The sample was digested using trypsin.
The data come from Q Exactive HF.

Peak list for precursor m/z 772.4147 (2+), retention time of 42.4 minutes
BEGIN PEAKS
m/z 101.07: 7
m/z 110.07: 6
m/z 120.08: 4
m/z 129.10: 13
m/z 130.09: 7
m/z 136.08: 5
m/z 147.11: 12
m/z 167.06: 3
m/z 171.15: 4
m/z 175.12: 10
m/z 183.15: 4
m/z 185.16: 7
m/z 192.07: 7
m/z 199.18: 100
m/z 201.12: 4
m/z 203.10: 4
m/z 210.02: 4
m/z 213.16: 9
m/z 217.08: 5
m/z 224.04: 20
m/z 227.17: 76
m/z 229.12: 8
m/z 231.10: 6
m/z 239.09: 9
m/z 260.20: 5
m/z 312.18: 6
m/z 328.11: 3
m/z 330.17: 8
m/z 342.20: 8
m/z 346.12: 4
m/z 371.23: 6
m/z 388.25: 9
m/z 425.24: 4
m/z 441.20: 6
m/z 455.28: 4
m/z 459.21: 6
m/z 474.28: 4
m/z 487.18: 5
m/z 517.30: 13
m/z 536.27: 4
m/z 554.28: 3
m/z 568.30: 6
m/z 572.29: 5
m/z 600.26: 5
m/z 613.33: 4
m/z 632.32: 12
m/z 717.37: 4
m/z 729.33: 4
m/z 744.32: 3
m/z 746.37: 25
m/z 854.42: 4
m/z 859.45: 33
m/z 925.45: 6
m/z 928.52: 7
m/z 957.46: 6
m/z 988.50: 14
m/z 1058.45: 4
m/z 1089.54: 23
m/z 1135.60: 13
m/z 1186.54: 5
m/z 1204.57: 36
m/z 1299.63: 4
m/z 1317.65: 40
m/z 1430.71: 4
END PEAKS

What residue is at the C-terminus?
Lysine (K).

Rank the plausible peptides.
{"ILLDTELNDEQLK": "99%"}

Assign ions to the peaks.
101.07: immonium Q
129.10: y1-H2O
130.09: y1-NH3
147.11: y1
199.18: a2
201.12: int LD-CO
203.10: int TE-CO
217.08: int DT
227.17: b2
229.12: int LD
231.10: int TE
260.20: y2
328.11: int DTE-H2O
330.17: int LDT
342.20: int LLD
346.12: int DTE
371.23: y3-NH3
388.25: y3
455.28: b4
459.21: int LDTE
487.18: int NDEQ
517.30: y4
536.27: y9-H2O^2
632.32: y5
746.37: y6
859.45: y7
988.50: y8
1089.54: y9
1204.57: y10
1317.65: y11

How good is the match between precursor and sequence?
The theoretical m/z is 772.4143, which gives an error of +0.5 ppm.

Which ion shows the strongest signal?
The annotation at m/z 199.18 is a2, which stands for the first 2 residues (IL), charge 1+, minus CO.

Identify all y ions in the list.
y1, y2, y3, y4, y5, y6, y7, y8, y9, y10 and y11.

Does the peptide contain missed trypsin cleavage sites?
Missed sites: 0.